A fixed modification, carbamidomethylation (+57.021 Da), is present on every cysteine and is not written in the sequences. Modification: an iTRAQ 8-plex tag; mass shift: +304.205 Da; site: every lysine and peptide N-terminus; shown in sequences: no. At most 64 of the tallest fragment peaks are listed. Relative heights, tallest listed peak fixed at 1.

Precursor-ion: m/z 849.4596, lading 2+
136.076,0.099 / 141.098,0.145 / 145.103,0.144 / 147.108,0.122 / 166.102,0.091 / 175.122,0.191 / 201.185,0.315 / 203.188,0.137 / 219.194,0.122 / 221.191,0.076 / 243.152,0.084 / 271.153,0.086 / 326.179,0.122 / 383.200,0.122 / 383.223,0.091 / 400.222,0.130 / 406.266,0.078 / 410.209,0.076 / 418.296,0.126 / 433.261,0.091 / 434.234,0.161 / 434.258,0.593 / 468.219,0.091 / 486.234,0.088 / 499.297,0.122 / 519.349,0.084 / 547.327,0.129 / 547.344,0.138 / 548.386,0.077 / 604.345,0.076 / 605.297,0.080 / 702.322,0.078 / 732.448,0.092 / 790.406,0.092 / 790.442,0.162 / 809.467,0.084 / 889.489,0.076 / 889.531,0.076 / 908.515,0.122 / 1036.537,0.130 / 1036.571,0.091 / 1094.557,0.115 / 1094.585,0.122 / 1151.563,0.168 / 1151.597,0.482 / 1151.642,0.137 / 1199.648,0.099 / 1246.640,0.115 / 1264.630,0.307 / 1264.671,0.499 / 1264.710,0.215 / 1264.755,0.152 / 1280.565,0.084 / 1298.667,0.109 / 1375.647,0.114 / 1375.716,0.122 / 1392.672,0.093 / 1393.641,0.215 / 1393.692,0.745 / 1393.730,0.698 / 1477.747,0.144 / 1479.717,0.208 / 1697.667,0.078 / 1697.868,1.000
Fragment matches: y1 +R (175.12) | y4 +GPA (400.22) | y5 +V (499.30) | y8 +VFY (908.52) | y10 +GE (1094.56) | y11 +G (1151.60) | y12 +L (1264.67) | b1 +E (434.26) | b2 +L (547.34) | b5 +GGE (790.44) | b6 +V (889.49) | b7 +F (1036.57) | b8 +Y (1199.65) | y3-NH3 (326.18) | y4-NH3 (383.20) | y12-H2O (1246.64) | a1 (406.27) | a2 (519.35) | internal-VFY (410.21) | immonium Y (136.08)
Call: ELGGEVFYVGPAR
Certainty: firm, 99%
Could also be: none
PTMs: only the fixed ones
Elemental formula: C71[13C]7H120N19[15N]O22
Matched intensity: 32%
Bonds covered: 9 of 12
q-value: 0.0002
Protein match: Neurocan (NCAN, A0ABI8A9A3)
Protein's organism: Felis catus
Neutral mass: 1696.905 Da
Order not fixed by the main ion series: G4-E5, G10-A12

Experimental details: The sample was obtained from Felis catus. Sample details: time: 7 days post-infection. Digestion was done with trypsin. Instrument used: TripleTOF 5600.